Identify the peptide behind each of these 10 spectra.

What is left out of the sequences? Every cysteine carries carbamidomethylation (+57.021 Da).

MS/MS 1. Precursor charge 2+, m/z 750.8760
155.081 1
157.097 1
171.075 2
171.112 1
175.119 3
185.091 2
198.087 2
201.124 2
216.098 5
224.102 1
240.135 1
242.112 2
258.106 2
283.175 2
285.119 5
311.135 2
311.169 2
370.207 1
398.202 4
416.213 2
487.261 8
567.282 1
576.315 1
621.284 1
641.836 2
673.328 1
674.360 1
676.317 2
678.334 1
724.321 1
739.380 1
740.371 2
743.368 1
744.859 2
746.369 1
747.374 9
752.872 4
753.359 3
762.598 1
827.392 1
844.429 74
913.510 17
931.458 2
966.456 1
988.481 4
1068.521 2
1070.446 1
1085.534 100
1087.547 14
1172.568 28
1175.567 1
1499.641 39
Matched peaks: 155.081 -> internal PG, 157.097 -> internal SP-CO, 175.119 -> y1, 185.091 -> internal SP, 198.087 -> b3-H2O, 201.124 -> internal SI, 216.098 -> b3, 224.102 -> internal SPG-H2O, 242.112 -> internal SPG, 311.169 -> b4-H2O, 398.202 -> b5-H2O, 416.213 -> b5, 487.261 -> y4, 678.334 -> y13-NH3^2+, 747.374 -> y6, 844.429 -> y7, 931.458 -> y8, 988.481 -> y9, 1085.534 -> y10, 1172.568 -> y11
Possible peptides: {"AGSISPGSPPYPQSR": "99%"}
Molecular formula: C65H101N19O22; Theoretical neutral mass: 1499.7369 Da; Matched intensity: 68%

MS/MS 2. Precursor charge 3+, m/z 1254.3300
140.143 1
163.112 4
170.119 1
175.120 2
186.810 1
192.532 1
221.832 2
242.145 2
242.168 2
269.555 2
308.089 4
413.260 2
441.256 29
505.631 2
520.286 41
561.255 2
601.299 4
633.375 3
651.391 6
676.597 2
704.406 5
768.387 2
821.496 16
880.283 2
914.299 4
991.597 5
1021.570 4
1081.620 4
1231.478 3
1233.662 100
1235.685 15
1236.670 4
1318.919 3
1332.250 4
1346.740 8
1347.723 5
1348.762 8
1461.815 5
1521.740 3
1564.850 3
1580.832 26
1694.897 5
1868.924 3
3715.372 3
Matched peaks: 175.120 -> y1, 413.260 -> a5, 441.256 -> b5, 520.286 -> y4, 601.299 -> internal PDFAVA, 633.375 -> y5, 651.391 -> b7, 704.406 -> y6, 821.496 -> b9, 991.597 -> b11, 1021.570 -> y9, 1233.662 -> y11, 1346.740 -> y12, 1461.815 -> b16, 1580.832 -> y14
Possible peptides: {"RGGAVPIGIGIGNADITEM[+15.9949]QTISFIPDFAVAIPTFR": "90%"}
Molecular formula: C170H270N44O50S; Theoretical neutral mass: 3759.9658 Da; Matched intensity: 73%

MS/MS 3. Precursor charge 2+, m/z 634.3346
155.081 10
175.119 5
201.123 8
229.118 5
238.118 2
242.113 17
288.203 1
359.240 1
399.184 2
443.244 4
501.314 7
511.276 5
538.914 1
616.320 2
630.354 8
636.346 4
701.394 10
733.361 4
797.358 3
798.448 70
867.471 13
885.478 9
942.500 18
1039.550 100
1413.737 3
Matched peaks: 155.081 -> internal PG, 175.119 -> y1, 201.123 -> a2, 229.118 -> b2, 242.113 -> internal PGS, 288.203 -> y2, 359.240 -> y3, 443.244 -> y9^2+, 501.314 -> y5, 511.276 -> y11-H2O^2+, 630.354 -> y6, 701.394 -> y7, 798.448 -> y8, 867.471 -> y9-H2O, 885.478 -> y9, 942.500 -> y10, 1039.550 -> y11
Possible peptides: {"VEPGSPAEAAALR": "99%"}
Molecular formula: C54H90N16O19; Theoretical neutral mass: 1266.6568 Da; Matched intensity: 93%

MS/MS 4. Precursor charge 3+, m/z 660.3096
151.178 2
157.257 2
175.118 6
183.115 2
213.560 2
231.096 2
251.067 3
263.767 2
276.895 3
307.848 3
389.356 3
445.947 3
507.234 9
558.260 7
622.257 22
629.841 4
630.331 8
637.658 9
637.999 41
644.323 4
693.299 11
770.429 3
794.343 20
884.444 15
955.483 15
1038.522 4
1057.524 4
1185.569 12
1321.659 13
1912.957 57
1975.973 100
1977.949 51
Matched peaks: 175.118 -> y1, 507.234 -> y4, 558.260 -> y5-CH4SO, 622.257 -> y5, 693.299 -> y6, 794.343 -> y7, 884.444 -> b7, 955.483 -> b8, 1038.522 -> b9-H2O, 1185.569 -> b10
Possible peptides: {"LQRELEDATETADAM[+15.9949]NR": "90%"}
Molecular formula: C78H131N25O33S; Theoretical neutral mass: 1977.9062 Da; Matched intensity: 28%

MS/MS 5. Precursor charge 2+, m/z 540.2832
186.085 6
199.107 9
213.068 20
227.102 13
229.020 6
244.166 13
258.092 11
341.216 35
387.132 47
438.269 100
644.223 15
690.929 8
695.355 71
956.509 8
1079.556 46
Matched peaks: 186.085 -> internal GAG, 244.166 -> y2, 341.216 -> y3, 438.269 -> y4, 1079.556 -> prec
Possible peptides: {"RNEGAGGPPPK": "90%"}
Molecular formula: C45H74N16O15; Theoretical neutral mass: 1078.5520 Da; Matched intensity: 49%

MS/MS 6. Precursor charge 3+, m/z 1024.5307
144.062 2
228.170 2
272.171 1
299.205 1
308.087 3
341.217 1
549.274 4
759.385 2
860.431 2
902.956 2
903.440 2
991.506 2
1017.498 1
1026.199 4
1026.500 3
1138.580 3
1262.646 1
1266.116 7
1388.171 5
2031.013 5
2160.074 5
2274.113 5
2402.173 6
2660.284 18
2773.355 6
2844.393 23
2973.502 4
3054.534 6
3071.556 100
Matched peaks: 228.170 -> b2, 299.205 -> b3, 341.217 -> internal LGGL, 549.274 -> y4, 759.385 -> y14^2+, 902.956 -> y17^2+, 991.506 -> y27^3+, 1266.116 -> y23^2+, 2031.013 -> y19, 2160.074 -> y20, 2274.113 -> y21, 2402.173 -> y22, 2660.284 -> y24, 2773.355 -> y25, 2844.393 -> y26, 3071.556 -> prec
Possible peptides: {"VKALEEQNELLSAELGGLRAQSADTSWR": "90%"}
Molecular formula: C131H215N39O46; Theoretical neutral mass: 3070.5683 Da; Matched intensity: 83%

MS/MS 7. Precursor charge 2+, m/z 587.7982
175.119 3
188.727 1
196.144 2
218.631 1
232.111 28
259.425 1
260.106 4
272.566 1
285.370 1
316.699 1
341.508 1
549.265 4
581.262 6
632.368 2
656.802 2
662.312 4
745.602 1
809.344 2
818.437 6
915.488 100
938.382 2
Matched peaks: 175.119 -> y1, 232.111 -> a2, 260.106 -> b2, 632.368 -> y5, 818.437 -> y7, 915.488 -> y8
Possible peptides: {"CVPGEVEKTR": "90%"}
Molecular formula: C48H83N15O17S; Theoretical neutral mass: 1173.5812 Da; Matched intensity: 82%

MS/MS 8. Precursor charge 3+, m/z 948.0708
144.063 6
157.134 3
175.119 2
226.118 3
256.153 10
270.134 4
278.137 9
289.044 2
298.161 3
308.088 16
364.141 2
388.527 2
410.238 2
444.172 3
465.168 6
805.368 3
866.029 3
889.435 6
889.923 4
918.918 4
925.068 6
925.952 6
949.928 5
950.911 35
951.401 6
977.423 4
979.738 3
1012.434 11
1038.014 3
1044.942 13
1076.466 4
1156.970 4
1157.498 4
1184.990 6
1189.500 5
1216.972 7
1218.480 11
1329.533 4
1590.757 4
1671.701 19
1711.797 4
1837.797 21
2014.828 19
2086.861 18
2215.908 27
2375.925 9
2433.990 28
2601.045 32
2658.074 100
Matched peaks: 157.134 -> a2, 175.119 -> y1, 226.118 -> internal GPA, 410.238 -> b5, 950.911 -> y17^2+, 1184.990 -> y22-CH4SO^2+, 1216.972 -> y22^2+, 1329.533 -> y25^2+, 1671.701 -> b18, 2086.861 -> y19, 2215.908 -> y20, 2375.925 -> y21, 2601.045 -> y24, 2658.074 -> y25
Possible peptides: {"ALGPAGCEADASAPATCAEM[+15.9949]RCEFGAR": "90%"}
Molecular formula: C113H180N36O42S4; Theoretical neutral mass: 2841.1939 Da; Matched intensity: 52%

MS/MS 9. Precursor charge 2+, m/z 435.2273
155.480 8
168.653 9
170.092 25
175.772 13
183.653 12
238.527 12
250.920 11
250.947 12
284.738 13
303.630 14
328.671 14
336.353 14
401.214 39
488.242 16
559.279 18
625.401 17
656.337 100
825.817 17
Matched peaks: 401.214 -> y3, 488.242 -> y4
Possible peptides: {"NGLPSPER": "90%"}
Molecular formula: C36H60N12O13; Theoretical neutral mass: 868.4403 Da; Matched intensity: 15%

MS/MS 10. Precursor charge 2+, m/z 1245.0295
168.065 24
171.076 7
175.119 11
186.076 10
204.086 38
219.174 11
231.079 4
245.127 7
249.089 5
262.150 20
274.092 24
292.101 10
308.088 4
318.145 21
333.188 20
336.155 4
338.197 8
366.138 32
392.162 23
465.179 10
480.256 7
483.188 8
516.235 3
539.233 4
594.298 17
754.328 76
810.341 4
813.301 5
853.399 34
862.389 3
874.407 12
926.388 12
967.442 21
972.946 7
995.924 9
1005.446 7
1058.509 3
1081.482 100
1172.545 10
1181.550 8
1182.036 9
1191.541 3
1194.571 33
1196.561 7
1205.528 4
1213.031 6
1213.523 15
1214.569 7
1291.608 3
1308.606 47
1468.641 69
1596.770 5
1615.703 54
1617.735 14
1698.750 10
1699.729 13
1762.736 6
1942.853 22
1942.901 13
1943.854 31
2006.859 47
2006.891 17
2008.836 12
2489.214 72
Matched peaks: 175.119 -> y1, 231.079 -> internal TM[+15.9949]-H2O, 245.127 -> y2-NH3, 249.089 -> internal TM[+15.9949], 262.150 -> y2, 318.145 -> b3-H2O, 333.188 -> y3, 336.155 -> b3, 392.162 -> internal M[+15.9949]PF, 465.179 -> b4-H2O, 480.256 -> y4, 483.188 -> b4, 539.233 -> internal PFM[+15.9949]F, 594.298 -> y5, 754.328 -> y6, 813.301 -> internal PFM[+15.9949]FCN, 853.399 -> y7, 967.442 -> y8, 1081.482 -> y9, 1194.571 -> y10, 1213.031 -> prec-CH4SO^2+, 1213.523 -> prec-CH4SO^2+ isotope, 1308.606 -> y11, 1468.641 -> y12, 1615.703 -> y13, 1698.750 -> y14-CH4SO, 1762.736 -> y14, 1942.853 -> y16-CH4SO, 1943.854 -> y16-CH4SO isotope, 2006.859 -> y16
Possible peptides: {"FSTM[+15.9949]PFM[+15.9949]FCNINNVCNFASR": "99%"}
Molecular formula: C107H157N29O32S4; Theoretical neutral mass: 2488.0432 Da; Matched intensity: 63%

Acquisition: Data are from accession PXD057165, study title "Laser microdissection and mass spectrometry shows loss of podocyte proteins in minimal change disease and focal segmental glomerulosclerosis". The sample was taken from Homo sapiens. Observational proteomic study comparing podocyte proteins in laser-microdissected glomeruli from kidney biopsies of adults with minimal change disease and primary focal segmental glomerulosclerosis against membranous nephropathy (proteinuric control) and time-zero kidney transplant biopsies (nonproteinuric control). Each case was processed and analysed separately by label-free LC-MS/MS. FFPE kidney sections on PEN slides, deparaffinized; glomeruli laser-microdissected; proteins extracted by heating at 98°C in Tris/zwittergent, reduced with TCEP, alkylated with iodoacetamide, digested with trypsin/LysC; label-free LC-MS/MS on Q Exactive. Peptides were produced with trypsin as the protease. Mass spectrometer used: Q Exactive.